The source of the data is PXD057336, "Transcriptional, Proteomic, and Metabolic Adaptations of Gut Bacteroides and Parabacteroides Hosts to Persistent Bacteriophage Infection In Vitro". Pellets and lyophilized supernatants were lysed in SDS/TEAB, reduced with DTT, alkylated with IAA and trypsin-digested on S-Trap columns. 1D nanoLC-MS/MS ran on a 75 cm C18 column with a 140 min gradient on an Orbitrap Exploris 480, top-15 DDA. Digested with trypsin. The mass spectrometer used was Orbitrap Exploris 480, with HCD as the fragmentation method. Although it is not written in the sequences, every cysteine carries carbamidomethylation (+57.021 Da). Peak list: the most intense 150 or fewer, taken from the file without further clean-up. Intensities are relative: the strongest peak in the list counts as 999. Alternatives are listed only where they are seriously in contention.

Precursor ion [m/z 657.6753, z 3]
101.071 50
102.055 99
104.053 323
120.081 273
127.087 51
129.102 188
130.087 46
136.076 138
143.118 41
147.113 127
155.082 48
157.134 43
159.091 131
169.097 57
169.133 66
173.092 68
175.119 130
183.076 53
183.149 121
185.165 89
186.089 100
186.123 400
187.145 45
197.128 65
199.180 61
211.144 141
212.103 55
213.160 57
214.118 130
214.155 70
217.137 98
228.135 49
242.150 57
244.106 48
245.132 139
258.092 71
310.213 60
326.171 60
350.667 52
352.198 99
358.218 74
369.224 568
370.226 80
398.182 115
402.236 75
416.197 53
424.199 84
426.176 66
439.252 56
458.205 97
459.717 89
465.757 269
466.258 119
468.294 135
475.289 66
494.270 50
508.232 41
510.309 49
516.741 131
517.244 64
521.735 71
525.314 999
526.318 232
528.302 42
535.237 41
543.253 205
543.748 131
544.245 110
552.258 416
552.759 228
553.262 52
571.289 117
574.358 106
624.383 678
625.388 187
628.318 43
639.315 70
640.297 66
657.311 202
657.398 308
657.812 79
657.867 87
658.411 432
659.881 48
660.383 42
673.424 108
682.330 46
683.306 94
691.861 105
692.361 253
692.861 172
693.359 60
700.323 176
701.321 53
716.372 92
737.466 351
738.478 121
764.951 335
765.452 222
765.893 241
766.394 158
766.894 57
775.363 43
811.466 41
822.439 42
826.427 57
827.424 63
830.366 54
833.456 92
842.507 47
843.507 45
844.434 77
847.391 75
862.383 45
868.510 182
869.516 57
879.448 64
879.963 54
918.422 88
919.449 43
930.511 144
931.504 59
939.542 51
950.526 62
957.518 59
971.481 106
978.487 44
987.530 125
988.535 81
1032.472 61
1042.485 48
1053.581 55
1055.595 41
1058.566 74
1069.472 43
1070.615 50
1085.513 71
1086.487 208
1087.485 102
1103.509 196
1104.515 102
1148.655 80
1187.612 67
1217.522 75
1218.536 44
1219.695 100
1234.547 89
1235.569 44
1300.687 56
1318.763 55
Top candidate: QITNNEFANAMLVGVPPR
Conf.: confident, 99%
Modified residues: none
Theoretical neutral mass: 1970.0044 Da
Mass error: -0.2 ppm
Intensity explained: 42%
Bond coverage: 13 of 17
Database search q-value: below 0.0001
Ions assigned: a1 (101.071), immonium E (102.055), immonium M (104.053), immonium F (120.081), int(VP-CO) (169.133), y1 (175.119), int(LV-CO) (185.165), int(AN) (186.089), int(VP) (197.128), int(LV) (213.160), a2 (214.155), int(ML-CO) (217.137), b2 (242.150), int(ML) (245.132), b3-NH3 (326.171), y3-NH3 (352.198), y3 (369.224), y3 iso1 (370.226), y4 (468.294), y5 (525.314), y5 iso1 (526.318), b5 (571.289), y6 (624.383), y6 iso1 (625.388), b6-NH3 (683.306), y13-H2O 2+ (691.861), y13-NH3 2+ (692.361), y13-NH3 2+ iso1 (692.861), y13-NH3 2+ iso2 (693.359), b6 (700.323), b6 iso1 (701.321), y7 (737.466), b7-NH3 (830.366), b7 (847.391), y8 (868.510), y8 iso1 (869.516), b8 (918.422), y9 (939.542), b9 (1032.472), y10 (1053.581), b10-NH3 (1086.487), b10-NH3 iso1 (1087.485), b10 (1103.509), b10 iso1 (1104.515), b11-NH3 (1217.522), b11 (1234.547)